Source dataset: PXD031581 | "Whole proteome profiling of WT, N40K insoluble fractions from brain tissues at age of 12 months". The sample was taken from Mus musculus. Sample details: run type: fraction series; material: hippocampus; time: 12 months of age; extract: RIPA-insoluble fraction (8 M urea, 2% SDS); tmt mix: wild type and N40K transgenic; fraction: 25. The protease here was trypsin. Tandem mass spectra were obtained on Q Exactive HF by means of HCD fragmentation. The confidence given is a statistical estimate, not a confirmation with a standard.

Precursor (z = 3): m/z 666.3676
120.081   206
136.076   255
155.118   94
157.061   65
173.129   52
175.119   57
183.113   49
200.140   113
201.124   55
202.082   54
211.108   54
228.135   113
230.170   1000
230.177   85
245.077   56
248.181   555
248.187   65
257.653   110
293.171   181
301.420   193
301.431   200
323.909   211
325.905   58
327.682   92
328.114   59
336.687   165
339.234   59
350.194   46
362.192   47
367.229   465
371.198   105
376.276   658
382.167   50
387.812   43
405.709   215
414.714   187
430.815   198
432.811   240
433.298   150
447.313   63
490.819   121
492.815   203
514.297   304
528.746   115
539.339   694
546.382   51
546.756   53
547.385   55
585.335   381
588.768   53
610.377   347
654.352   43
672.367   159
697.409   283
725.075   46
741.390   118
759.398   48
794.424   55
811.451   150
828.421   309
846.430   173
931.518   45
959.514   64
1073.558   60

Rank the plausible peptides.
(+229.16)-HFASSSLNLNSAYK(+229.16) (near certain, 99%)

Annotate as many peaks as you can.
120.08 -> Imm-F, 136.08 -> Imm-Y, 173.13 -> internal-SL-CO, 183.11 -> internal-SL-H2O, 200.14 -> internal-LN-CO, 201.12 -> internal-SL, 202.08 -> internal-NS, 228.14 -> internal-LN, 230.17 -> intact tag, 257.65 -> b2++, 293.17 -> b3++, 327.68 -> b4-H2O++, 336.69 -> b4++, 339.23 -> a1+, 367.23 -> b1+, 371.20 -> b5-H2O++, 376.28 -> y1+, 414.71 -> b6-H2O++, 514.30 -> b2+, 539.34 -> y2+, 585.34 -> b3+, 610.38 -> y3+, 654.35 -> b4-H2O+, 672.37 -> b4+, 697.41 -> y4+, 741.39 -> b5-H2O+, 759.40 -> b5+, 794.42 -> y5-NH3+, 811.45 -> y5+, 828.42 -> b6-H2O+, 846.43 -> b6+, 931.52 -> a7+, 959.51 -> b7+, 1073.56 -> b8+